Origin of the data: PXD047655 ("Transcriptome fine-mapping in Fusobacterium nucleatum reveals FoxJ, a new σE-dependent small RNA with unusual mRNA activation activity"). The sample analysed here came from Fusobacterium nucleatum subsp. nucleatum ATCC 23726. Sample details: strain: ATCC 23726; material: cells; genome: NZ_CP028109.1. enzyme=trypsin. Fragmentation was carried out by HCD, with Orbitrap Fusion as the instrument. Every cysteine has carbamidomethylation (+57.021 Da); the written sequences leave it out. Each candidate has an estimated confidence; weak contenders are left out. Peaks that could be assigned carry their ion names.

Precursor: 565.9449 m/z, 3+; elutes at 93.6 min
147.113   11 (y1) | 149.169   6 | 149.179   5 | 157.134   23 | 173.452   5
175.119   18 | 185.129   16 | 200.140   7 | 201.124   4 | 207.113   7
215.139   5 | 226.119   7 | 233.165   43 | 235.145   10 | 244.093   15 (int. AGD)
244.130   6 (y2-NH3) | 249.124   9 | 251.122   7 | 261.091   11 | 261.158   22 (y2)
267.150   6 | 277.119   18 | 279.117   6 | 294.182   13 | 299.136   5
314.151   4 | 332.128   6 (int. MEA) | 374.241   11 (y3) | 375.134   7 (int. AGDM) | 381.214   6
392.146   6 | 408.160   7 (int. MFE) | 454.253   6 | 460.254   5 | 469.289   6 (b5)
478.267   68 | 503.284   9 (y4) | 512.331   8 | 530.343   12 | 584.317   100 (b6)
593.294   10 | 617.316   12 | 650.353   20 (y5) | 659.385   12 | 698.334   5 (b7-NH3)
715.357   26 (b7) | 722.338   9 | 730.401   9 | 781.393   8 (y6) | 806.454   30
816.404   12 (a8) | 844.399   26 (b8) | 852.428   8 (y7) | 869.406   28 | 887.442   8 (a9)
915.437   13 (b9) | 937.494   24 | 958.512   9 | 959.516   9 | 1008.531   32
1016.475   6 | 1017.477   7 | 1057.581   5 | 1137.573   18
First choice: RIAAGDMEAMFELNK, 0.99
Mods: none | Precursor error: +0.5 ppm | Explained intensity: 37% | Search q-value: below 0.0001 | Source protein: Small ribosomal subunit protein uS14 (rpsN, Q8RIG9) | Position in protein: 30-44 | Measured neutral mass: 1694.813 Da